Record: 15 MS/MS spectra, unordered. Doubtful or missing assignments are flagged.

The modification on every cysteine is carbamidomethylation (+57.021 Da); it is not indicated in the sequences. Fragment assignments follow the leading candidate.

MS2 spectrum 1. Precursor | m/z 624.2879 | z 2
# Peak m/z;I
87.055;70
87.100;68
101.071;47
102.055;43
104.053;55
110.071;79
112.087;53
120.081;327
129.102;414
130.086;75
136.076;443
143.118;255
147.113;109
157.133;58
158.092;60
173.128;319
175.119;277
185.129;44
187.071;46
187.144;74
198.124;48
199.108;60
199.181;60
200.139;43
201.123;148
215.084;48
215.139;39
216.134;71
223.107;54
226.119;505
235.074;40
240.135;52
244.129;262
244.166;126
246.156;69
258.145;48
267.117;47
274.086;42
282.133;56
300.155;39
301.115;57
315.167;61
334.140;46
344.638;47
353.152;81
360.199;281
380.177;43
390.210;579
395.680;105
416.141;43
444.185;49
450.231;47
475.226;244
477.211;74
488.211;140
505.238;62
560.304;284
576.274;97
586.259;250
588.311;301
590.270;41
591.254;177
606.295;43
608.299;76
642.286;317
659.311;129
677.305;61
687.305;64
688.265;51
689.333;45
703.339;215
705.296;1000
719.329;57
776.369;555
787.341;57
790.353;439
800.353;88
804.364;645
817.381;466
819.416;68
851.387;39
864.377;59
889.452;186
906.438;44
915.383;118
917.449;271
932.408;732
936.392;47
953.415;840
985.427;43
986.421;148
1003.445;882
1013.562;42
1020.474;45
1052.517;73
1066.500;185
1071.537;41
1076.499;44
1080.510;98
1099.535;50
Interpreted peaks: 87.055 (imm. N); 102.055 (a(1)); 112.087 (imm. R-NH3); 158.092 (y(1)-NH3); 175.119 (y(1)); 215.139 (a(2)); 246.156 (y(2)); 300.155 (int IAD); 301.115 (int ADN); 360.199 (y(3)); 416.141 (int ADND); 475.226 (y(4)); 588.311 (y(5)); 703.339 (y(6)); 800.353 (y(7)-NH3); 817.381 (y(7)); 915.383 (y(8)-NH3); 932.408 (y(8)); 985.427 (y(9)-H2O); 986.421 (y(9)-NH3); 1003.445 (y(9))
Peptide: [Acetyl]-SIADNDLDNAR via the M+2 peak (90%)

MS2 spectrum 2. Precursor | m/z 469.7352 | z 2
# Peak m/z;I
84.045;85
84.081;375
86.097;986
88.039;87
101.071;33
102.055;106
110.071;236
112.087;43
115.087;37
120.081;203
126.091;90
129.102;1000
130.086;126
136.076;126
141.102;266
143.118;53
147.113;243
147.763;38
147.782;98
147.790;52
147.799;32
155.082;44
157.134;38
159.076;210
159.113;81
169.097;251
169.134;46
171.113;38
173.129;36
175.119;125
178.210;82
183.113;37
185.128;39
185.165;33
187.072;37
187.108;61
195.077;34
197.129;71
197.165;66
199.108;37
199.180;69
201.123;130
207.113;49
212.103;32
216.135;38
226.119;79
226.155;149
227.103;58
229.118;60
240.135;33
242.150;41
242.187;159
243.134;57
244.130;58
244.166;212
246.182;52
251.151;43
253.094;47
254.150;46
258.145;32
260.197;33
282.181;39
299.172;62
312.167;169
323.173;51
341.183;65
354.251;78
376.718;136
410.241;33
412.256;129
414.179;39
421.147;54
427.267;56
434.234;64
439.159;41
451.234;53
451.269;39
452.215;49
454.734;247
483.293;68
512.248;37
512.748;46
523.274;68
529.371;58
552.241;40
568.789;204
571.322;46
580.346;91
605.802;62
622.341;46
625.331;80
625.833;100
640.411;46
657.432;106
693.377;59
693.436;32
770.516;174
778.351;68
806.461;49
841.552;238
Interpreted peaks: nothing assigned
Peptide: no reliable match

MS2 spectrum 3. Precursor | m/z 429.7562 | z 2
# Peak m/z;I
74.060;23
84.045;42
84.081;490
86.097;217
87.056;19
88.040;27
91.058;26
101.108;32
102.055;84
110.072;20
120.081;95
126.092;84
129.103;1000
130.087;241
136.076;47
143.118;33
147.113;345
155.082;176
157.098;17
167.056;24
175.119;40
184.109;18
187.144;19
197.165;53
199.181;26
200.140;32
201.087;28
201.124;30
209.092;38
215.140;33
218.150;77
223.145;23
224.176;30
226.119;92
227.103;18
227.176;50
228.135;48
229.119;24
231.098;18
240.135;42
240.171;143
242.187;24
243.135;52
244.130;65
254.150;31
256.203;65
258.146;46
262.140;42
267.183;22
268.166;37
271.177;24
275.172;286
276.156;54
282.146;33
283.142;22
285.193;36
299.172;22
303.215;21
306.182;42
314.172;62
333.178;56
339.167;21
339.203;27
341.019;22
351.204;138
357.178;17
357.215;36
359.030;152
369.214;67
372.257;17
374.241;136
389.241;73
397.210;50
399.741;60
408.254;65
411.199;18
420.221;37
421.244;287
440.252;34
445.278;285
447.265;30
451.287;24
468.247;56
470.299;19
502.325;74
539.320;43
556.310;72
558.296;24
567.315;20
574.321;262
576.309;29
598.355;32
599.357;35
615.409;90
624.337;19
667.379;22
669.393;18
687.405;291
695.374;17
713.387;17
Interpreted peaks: nothing assigned
Peptide: not identified

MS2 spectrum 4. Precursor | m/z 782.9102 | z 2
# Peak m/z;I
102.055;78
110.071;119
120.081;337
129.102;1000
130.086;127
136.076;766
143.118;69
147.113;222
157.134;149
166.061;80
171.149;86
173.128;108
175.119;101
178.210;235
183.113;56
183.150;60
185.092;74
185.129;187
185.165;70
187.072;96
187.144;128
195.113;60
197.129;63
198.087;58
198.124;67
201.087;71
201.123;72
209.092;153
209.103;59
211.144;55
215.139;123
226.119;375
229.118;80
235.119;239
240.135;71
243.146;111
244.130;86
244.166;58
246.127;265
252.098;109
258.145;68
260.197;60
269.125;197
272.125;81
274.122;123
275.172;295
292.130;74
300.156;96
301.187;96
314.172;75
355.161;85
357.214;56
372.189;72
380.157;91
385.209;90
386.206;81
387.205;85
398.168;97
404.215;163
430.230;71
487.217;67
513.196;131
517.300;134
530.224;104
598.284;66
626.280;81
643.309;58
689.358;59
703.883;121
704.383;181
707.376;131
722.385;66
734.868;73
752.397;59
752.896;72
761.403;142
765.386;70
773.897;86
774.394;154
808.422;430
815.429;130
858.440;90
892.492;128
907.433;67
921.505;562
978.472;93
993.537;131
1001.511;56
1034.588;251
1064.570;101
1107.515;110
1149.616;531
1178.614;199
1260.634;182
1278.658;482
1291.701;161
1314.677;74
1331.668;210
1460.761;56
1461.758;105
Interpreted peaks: nothing assigned
Peptide: not identified

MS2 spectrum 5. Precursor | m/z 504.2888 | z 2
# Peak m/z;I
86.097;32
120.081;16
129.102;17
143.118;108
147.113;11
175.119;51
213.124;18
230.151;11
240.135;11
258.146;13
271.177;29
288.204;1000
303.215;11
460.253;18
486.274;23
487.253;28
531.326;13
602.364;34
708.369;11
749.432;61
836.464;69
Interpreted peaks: nothing assigned
Peptide: unidentified

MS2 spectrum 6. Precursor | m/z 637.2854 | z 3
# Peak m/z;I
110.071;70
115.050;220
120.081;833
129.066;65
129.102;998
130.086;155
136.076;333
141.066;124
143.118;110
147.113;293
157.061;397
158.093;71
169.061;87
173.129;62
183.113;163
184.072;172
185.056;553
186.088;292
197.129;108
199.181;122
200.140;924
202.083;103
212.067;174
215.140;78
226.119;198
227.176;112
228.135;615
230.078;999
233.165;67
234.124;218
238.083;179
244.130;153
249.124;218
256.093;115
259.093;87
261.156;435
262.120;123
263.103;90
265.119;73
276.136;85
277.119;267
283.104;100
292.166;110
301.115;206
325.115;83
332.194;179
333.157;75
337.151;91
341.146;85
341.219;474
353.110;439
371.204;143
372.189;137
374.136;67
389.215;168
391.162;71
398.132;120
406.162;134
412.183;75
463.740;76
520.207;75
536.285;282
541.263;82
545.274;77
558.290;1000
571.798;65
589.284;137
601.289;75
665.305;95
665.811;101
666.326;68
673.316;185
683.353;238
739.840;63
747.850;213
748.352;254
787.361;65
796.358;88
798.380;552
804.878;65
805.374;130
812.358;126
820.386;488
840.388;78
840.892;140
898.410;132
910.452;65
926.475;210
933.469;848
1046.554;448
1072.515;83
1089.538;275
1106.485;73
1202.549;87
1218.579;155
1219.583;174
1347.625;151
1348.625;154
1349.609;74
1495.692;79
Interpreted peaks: 120.081 (imm. F); 129.102 (y(1)-H2O); 130.086 (y(1)-NH3); 136.076 (imm. Y); 147.113 (y(1)); 202.083 (a(2)); 212.067 (b(2)-H2O); 230.078 (b(2)); 244.130 (y(2)-NH3); 261.156 (y(2)); 283.104 (b(3)-H2O); 301.115 (b(3)); 333.157 (int ANF); 371.204 (y(3)-H2O); 372.189 (y(3)-NH3); 389.215 (y(3)); 391.162 (int NFE); 398.132 (b(4)-NH3); 406.162 (int FEE); 463.740 (y(7)^2); 520.207 (int NFEE); 536.285 (y(4)); 545.274 (y(8)^2); 665.305 (y(10)-H2O^2); 665.811 (y(10)-H2O^2+i); 666.326 (y(5)-NH3); 683.353 (y(5)); 747.850 (y(11)^2); 748.352 (y(11)^2+i); 796.358 (y(12)-NH3^2); 798.380 (y(6)); 804.878 (y(12)^2); 805.374 (y(12)^2+i); 840.388 (y(13)^2); 840.892 (y(13)^2+i); 926.475 (y(7)); 1072.515 (y(8)-NH3); 1089.538 (y(8)); 1218.579 (y(9)); 1219.583 (y(9)+i); 1347.625 (y(10)); 1348.625 (y(10)+i); 1349.609 (y(10)+2i)
Peptide: NN[Deamidated]ANFEEYKDFFQNK via the M+1 peak (85%)

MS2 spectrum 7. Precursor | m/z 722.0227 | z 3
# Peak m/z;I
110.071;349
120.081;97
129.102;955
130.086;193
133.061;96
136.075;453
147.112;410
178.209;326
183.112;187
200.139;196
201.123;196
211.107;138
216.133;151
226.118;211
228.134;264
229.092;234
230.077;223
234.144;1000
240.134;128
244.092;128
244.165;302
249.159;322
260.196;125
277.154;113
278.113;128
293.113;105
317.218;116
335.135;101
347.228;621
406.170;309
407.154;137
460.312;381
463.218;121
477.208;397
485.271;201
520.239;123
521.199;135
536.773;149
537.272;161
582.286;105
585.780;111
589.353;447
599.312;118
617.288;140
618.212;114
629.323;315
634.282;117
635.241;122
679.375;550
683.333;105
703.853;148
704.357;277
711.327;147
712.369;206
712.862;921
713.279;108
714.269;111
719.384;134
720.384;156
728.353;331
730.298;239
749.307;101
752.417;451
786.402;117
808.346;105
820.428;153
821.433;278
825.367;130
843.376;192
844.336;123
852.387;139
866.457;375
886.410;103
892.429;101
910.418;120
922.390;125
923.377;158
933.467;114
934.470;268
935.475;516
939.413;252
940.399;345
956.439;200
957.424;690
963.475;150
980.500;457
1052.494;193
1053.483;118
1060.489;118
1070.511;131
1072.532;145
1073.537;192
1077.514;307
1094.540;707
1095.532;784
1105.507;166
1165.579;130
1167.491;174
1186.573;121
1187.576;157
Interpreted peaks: 129.102 (y(1)-H2O); 130.086 (y(1)-NH3); 136.075 (imm. Y); 147.112 (y(1)); 183.112 (int IS-H2O); 200.139 (a(2)); 201.123 (int IS); 211.107 (b(2)-NH3); 216.133 (y(2)-H2O); 228.134 (b(2)); 229.092 (int NN); 230.077 (int N[Deamidated]N); 234.144 (y(2)); 244.092 (int EN); 278.113 (int NY); 293.113 (int YE); 347.228 (y(3)); 407.154 (int NYE); 460.312 (y(4)); 485.271 (b(4)); 520.239 (int NYEI); 521.199 (int NNYE); 582.286 (b(5)-NH3); 589.353 (y(5)); 599.312 (b(5)); 711.327 (b(6)-NH3); 728.353 (b(6)); 752.417 (y(6)); 825.367 (b(7)-H2O); 843.376 (b(7)); 866.457 (y(7)); 939.413 (b(8)-H2O); 940.399 (b(8)-NH3); 957.424 (b(8)); 963.475 (y(8)-NH3); 980.500 (y(8)); 1052.494 (b(9)-H2O); 1053.483 (b(9)-NH3); 1070.511 (b(9)); 1077.514 (y(9)-NH3); 1094.540 (y(9)); 1095.532 (y(9)+i)
Peptide: LNKENEN[Deamidated]NINNNYEIISK (90%); alternatively LNKENENN[Deamidated]INNNYEIISK (10%)

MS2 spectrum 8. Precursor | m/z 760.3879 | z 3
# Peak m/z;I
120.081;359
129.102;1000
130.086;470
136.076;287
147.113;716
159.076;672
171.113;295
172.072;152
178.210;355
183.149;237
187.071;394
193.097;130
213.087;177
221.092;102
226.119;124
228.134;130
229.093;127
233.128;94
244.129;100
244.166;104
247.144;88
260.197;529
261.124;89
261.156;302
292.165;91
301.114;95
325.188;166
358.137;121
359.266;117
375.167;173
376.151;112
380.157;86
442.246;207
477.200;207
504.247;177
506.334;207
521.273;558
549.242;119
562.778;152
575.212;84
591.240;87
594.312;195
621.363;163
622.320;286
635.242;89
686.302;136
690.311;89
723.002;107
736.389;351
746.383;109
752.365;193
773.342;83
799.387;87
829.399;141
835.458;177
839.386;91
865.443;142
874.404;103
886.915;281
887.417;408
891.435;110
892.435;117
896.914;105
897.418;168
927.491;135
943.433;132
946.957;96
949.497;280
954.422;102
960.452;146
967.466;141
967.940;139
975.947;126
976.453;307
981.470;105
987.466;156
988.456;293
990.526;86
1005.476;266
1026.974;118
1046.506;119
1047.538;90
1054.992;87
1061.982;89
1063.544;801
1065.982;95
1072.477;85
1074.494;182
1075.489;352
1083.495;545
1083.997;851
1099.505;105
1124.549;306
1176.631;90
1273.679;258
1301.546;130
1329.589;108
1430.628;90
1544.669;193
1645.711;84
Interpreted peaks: 120.081 (imm. F); 129.102 (y(1)-H2O); 130.086 (y(1)-NH3); 136.076 (imm. Y); 147.113 (y(1)); 159.076 (a(2)); 187.071 (b(2)); 260.197 (y(2)); 301.114 (b(3)); 325.188 (int NPL); 358.137 (b(4)); 359.266 (y(3)); 477.200 (int VDDF); 506.334 (y(4)); 621.363 (y(5)); 635.242 (b(6)); 736.389 (y(6)); 829.399 (b(15)^2); 835.458 (y(7)); 874.404 (b(8)-NH3); 886.915 (b(16)^2); 887.417 (b(16)^2+i); 891.435 (b(8)); 892.435 (b(8)+i); 949.497 (y(8)); 960.452 (b(17)^2); 987.466 (b(9)-H2O); 988.456 (b(9)-NH3); 1005.476 (b(9)); 1063.544 (y(9)); 1176.631 (y(10)); 1273.679 (y(11))
Peptide: DANGNYKKNPLNNVDDFVIK via the M+1 peak (90%)

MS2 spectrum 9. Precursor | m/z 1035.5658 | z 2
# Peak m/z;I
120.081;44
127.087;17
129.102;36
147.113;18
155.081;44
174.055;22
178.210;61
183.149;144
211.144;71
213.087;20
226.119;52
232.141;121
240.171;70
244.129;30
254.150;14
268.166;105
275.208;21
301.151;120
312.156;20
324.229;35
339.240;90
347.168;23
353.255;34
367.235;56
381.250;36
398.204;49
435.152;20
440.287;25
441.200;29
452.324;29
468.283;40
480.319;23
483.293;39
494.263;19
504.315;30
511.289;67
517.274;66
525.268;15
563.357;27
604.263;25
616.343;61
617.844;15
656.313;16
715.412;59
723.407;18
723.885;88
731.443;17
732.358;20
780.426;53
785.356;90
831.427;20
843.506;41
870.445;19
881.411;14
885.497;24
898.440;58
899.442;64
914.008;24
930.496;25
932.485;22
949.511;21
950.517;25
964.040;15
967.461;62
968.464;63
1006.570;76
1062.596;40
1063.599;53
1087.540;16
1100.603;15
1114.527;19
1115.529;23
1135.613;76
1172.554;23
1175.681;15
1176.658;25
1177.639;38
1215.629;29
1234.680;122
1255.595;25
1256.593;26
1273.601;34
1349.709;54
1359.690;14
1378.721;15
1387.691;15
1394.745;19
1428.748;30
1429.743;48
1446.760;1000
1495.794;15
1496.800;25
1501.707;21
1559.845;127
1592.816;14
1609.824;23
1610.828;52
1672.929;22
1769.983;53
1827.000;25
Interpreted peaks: 127.087 (int GP-CO); 155.081 (int GP); 183.149 (int PI-CO); 211.144 (int PI); 213.087 (int PD); 232.141 (y(2)); 254.150 (int VGP); 268.166 (int GPI); 312.156 (int PDV); 324.229 (int PIL); 347.168 (y(3)); 367.235 (int VGPI); 381.250 (int GPIL); 441.200 (int PDVE); 517.274 (y(5)); 604.263 (int PDVEY); 616.343 (y(6)); 617.844 (y(11)^2); 715.412 (y(7)); 723.885 (y(13)^2); 732.358 (int PDVEYK); 780.426 (y(14)^2); 843.506 (y(8)); 885.497 (y(16)^2); 914.008 (y(17)^2); 1006.570 (y(9)); 1135.613 (y(10)); 1234.680 (y(11)); 1349.709 (y(12)); 1428.748 (y(13)-H2O); 1429.743 (y(13)-NH3); 1446.760 (y(13)); 1559.845 (y(14)); 1672.929 (y(15)); 1769.983 (y(16)); 1827.000 (y(17))
Peptide: [Acetyl]-TVGPILPDVEYKVVGIDGR via the M+1 peak (99%)

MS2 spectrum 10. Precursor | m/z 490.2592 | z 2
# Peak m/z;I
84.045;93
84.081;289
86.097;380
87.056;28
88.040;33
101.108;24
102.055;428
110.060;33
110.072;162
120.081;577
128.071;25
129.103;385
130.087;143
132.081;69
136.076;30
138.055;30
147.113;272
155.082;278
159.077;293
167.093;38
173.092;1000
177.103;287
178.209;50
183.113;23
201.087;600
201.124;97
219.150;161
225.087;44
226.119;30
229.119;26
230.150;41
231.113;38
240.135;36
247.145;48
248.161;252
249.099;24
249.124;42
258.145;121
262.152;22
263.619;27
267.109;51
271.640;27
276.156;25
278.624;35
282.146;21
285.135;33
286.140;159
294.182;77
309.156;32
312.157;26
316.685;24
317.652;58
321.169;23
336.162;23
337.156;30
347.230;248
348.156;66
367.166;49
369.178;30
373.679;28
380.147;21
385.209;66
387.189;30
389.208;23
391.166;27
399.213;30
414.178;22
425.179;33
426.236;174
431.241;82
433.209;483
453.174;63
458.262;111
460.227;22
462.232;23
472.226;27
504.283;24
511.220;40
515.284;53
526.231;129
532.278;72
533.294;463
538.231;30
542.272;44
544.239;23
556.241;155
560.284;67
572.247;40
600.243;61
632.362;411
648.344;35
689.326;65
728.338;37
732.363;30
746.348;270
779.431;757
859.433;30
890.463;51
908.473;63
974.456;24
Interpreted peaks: nothing assigned
Peptide: unidentified

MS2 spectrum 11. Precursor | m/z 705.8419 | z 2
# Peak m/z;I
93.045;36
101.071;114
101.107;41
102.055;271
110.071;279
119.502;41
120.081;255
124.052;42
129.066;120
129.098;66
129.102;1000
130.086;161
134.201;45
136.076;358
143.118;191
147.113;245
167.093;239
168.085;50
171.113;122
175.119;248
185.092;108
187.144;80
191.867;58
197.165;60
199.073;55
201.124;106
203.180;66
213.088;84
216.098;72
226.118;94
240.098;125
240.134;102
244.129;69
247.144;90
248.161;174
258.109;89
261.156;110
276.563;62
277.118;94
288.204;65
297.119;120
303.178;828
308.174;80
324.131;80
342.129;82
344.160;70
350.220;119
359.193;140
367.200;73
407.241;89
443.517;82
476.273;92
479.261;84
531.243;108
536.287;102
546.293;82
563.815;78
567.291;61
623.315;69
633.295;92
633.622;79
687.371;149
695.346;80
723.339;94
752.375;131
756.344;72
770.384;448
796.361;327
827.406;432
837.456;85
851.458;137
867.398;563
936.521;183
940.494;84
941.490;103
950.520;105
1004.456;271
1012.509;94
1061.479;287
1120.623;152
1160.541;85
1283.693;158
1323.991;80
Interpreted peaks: 101.107 (a(1)); 102.055 (imm. E); 110.071 (imm. H); 129.102 (y(1)-H2O); 130.086 (y(1)-NH3); 136.076 (imm. Y); 147.113 (y(1)); 226.118 (b(2)-H2O); 244.129 (b(2)); 248.161 (y(2)); 752.375 (b(6)); 796.361 (y(6))
Peptide: KDENKHM[Oxidation]TYTK (99%)

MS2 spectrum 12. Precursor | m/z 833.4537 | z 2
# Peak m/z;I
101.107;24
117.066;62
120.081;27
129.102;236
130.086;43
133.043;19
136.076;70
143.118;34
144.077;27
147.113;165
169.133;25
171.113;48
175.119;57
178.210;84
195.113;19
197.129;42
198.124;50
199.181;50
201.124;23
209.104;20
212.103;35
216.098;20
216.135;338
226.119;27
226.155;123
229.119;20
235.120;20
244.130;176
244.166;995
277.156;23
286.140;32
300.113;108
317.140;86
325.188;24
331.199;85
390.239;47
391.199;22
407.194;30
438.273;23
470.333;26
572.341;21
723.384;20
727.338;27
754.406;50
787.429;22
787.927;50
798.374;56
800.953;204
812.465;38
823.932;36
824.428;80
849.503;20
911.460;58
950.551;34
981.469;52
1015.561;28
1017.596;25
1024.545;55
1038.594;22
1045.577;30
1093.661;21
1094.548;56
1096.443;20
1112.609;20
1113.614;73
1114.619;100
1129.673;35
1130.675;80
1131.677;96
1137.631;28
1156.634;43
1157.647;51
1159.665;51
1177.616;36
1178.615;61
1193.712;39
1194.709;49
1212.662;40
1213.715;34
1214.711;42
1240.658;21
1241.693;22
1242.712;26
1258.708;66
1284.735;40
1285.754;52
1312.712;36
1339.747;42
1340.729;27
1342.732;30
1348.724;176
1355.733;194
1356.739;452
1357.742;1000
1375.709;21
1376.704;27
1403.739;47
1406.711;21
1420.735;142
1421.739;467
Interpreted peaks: nothing assigned
Peptide: not identified

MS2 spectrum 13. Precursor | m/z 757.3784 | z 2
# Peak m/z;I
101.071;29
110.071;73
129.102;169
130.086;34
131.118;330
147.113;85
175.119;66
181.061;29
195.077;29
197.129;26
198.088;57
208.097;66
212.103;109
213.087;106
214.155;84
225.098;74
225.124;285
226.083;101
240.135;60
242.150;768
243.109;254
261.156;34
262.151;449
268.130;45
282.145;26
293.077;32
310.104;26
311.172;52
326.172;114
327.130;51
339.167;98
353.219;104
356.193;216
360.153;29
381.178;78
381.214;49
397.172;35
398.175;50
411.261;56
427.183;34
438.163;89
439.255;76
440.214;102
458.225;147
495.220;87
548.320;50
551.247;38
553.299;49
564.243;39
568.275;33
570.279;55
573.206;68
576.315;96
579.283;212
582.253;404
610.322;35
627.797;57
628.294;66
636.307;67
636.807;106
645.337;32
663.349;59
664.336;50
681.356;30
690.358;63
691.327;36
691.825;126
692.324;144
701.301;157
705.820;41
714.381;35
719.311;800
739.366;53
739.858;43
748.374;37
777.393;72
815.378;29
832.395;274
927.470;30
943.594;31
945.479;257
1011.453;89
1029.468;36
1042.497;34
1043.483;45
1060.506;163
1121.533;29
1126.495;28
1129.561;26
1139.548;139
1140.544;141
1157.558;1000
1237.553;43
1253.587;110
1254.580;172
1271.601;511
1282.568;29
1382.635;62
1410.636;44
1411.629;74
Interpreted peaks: 101.071 (a(1)); 129.102 (y(1)-H2O); 130.086 (y(1)-NH3); 147.113 (y(1)); 225.098 (b(2)-H2O); 226.083 (b(2)-NH3); 243.109 (b(2)); 326.172 (int IDP); 327.130 (int DPN); 339.167 (b(3)-NH3); 356.193 (b(3)); 440.214 (int NIDP); 551.247 (b(5)-NH3); 568.275 (b(5)); 570.279 (y(10)-H2O^2); 579.283 (y(10)^2); 748.374 (parent-NH3^2); 927.470 (y(8)-H2O); 945.479 (y(8)); 1139.548 (y(10)-H2O); 1140.544 (y(10)-NH3); 1157.558 (y(10))
Peptide: QNIDPNNVDDIKK via the M+1 peak (60%); alternatively QNIDPN[Deamidated]NVDDIKK (20%); alternatively QNIDPNN[Deamidated]VDDIKK (10%)

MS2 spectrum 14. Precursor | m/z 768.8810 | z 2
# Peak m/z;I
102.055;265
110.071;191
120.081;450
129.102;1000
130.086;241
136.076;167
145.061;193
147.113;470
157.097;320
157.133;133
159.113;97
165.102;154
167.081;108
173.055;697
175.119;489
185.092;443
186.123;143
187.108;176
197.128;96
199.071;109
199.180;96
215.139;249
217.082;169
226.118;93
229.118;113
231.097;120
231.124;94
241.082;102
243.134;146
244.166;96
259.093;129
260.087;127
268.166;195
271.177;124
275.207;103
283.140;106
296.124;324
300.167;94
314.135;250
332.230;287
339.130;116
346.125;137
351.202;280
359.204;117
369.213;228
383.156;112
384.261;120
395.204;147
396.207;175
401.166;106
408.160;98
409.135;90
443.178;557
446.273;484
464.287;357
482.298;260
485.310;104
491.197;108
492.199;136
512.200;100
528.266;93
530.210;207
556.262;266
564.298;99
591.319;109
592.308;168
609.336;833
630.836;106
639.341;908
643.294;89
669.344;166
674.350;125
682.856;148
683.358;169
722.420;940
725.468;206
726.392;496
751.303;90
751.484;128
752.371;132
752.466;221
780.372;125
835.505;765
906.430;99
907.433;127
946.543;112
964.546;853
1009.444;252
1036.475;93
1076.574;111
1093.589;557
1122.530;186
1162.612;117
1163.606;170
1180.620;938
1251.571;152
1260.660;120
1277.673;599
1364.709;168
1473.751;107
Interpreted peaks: 102.055 (imm. E); 129.102 (y(1)-H2O); 130.086 (y(1)-NH3); 136.076 (imm. Y); 147.113 (y(1)); 157.097 (int SP-CO); 167.081 (int SP-H2O); 185.092 (int SP); 186.123 (int GK); 199.071 (int SE-H2O); 215.139 (int EI-CO); 217.082 (int SE); 231.097 (a(2)); 241.082 (b(2)-H2O); 243.134 (int EI); 259.093 (b(2)); 275.207 (y(2)); 296.124 (int PSE-H2O); 300.167 (int NGK); 314.135 (int PSE); 332.230 (y(3)); 346.125 (int SEE); 401.166 (int SPSE); 443.178 (b(4)); 446.273 (y(4)); 556.262 (int PSEEI); 592.308 (y(5)-NH3); 609.336 (y(5)); 639.341 (y(11)^2); 669.344 (int PSEEII); 682.856 (y(12)^2); 683.358 (y(12)^2+i); 722.420 (y(6)); 835.505 (y(7)); 946.543 (y(8)-H2O); 964.546 (y(8)); 1093.589 (y(9)); 1162.612 (y(10)-H2O); 1163.606 (y(10)-H2O+i); 1180.620 (y(10)); 1277.673 (y(11)); 1364.709 (y(12))
Peptide: [Acetyl]-ESPSEEIIYNGKK via the M+1 peak (90%)

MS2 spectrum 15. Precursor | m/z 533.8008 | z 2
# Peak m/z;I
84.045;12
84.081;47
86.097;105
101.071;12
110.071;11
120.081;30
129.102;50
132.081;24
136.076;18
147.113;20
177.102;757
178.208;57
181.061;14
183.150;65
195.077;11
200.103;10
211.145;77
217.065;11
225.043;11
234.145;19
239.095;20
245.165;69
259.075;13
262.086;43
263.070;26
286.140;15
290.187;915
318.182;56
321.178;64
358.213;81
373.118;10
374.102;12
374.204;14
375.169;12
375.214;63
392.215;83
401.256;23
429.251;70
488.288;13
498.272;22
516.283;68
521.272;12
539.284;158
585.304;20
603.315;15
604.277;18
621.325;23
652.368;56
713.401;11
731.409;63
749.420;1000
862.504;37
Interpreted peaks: nothing assigned
Peptide: none found

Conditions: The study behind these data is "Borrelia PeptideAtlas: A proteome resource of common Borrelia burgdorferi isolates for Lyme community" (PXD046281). Origin (species): Borreliella burgdorferi.